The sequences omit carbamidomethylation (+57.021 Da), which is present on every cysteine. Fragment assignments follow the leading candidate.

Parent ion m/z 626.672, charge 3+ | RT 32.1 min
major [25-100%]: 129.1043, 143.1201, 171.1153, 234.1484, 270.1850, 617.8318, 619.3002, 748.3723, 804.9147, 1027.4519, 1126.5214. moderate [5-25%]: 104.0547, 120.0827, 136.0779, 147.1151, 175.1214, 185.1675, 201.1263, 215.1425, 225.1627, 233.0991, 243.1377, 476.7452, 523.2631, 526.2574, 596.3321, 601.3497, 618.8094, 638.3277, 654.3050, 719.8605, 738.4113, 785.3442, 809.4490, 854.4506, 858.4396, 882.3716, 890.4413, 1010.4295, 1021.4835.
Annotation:
136.0779 Y immonium
143.1201 a2
171.1153 b2
175.1214 y1
270.1850 b3
601.3497 y5
638.3277 y12^2
719.8605 y13^2
738.4113 y6
748.3723 y14^2
804.9147 y15^2
809.4490 y7
854.4506 y16^2
858.4396 b9-NH3
ID: VAVIGYGSQGHAHAQNLR
Confidence: 99%
Modified residues: none | Elemental formula: C81H128N28O24 | Backbone bonds with an ion: 9 of 17 | Source protein: Ketol-acid reductoisomerase (NADP(+)) (ilvC, A0A1D2JR28) | Protein positions: 20-37 | Protein's organism: Brochothrix thermosphacta | Neutral mass: 1876.994 Da | Order not shown by the fragments: V1-A2, G7-H11, A14-L17

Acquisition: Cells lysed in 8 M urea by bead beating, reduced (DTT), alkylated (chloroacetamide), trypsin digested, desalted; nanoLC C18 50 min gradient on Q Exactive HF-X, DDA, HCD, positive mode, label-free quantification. Recorded for this sample: material: bacterial cells; medium: meat simulation medium; time: exponential growth phase. The protease here was trypsin. The measurements used Q Exactive HF-X as the mass spectrometer and HCD for fragmentation.